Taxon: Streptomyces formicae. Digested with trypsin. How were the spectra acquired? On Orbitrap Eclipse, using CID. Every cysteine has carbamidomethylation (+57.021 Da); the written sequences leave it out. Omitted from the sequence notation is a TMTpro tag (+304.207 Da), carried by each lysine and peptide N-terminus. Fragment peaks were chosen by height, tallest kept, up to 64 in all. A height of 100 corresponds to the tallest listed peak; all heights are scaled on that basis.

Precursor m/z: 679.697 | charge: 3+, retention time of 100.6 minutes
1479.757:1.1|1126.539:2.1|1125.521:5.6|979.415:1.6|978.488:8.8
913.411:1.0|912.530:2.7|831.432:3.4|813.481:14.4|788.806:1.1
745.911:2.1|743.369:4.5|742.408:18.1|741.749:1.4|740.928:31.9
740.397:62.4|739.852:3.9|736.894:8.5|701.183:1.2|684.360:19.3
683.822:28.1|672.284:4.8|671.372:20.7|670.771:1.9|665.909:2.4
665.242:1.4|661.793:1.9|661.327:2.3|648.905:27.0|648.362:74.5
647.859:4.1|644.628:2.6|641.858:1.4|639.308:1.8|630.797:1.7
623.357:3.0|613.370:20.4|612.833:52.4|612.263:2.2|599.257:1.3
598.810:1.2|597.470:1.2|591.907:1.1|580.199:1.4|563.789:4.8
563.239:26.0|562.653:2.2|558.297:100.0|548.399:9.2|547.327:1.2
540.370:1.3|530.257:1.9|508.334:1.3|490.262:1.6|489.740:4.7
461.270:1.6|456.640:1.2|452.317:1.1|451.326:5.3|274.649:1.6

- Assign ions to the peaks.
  {"y5": 558.297, "y6": 671.372, "b3": 684.360, "y7": 742.408, "y8": 813.481, "b4": 831.432, "y9": 912.530, "b5": 978.488, "b6": 1125.521, "b6 M+1": 1126.539, "b10": 1479.757}

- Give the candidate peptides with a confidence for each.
  YDTFFFVAALPTGQR
P(correct): 99%
Alternative assignments: n/a